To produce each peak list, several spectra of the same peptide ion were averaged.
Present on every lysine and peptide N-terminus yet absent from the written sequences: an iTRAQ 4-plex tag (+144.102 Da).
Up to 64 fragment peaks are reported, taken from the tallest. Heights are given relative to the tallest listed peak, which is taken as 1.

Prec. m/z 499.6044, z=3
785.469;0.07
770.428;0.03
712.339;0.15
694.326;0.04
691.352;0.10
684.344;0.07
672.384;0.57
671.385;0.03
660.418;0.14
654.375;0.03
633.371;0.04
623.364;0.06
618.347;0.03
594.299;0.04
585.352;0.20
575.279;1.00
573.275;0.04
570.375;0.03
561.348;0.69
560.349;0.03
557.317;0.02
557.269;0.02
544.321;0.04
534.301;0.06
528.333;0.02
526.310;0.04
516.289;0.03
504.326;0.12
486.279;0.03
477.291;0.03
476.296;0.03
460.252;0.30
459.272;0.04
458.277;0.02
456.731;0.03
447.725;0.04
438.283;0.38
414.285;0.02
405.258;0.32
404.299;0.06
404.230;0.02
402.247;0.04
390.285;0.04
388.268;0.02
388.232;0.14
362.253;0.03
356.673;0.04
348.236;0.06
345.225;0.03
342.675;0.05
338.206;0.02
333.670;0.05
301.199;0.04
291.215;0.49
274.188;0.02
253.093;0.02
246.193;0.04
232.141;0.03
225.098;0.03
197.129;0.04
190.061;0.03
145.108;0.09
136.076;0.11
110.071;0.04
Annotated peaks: 575.279 b4, 672.384 y4, 291.215 y1, 438.283 y2, 460.252 b3, 585.352 y3, 712.339 b5, 145.108 tag ion, 785.469 y5, 684.344 a5, 447.725 b7-18^2, 356.673 b5^2, 110.071 H immonium, 694.326 b5-18, 345.225 b2, 654.375 y4-18, 232.141 b1, 225.098 int(DH-28), 456.731 b7^2, 274.188 y1-17, 253.093 int(DH), 557.269 b4-18
Ranking:
  SLDDHISFFK, secure
Chemical formula: C64[13C]6H105N15[15N]2O19
Intensity explained: 56%
Cleavages seen: 9 of 9
Order not shown by the fragments: none

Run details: The origin of the sample is Plasmodium falciparum. For these spectra the fragmentation method was HCD.